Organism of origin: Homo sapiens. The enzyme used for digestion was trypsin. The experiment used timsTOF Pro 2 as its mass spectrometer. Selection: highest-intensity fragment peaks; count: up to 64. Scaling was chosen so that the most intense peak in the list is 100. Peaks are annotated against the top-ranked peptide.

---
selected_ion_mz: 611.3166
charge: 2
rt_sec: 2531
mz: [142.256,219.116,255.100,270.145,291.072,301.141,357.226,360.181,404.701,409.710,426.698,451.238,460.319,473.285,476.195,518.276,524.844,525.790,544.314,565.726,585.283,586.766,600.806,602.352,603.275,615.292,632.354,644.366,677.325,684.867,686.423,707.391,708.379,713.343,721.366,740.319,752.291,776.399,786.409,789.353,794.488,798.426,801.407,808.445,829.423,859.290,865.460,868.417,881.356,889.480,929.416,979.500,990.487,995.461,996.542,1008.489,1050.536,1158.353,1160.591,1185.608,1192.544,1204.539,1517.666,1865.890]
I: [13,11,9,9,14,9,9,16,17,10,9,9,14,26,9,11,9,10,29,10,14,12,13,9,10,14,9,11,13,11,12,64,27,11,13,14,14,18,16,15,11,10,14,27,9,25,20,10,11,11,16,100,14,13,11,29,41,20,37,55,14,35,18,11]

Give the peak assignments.
473.29 y5+ | 544.31 y6+ | 707.39 y7+ | 808.45 y8+ | 865.46 y9+ | 979.50 y10+ | 990.49 b10+

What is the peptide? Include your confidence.
  ELNGTYAIAGGR, probability 0.99

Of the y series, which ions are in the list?
y5, y6, y7, y8, y9 and y10.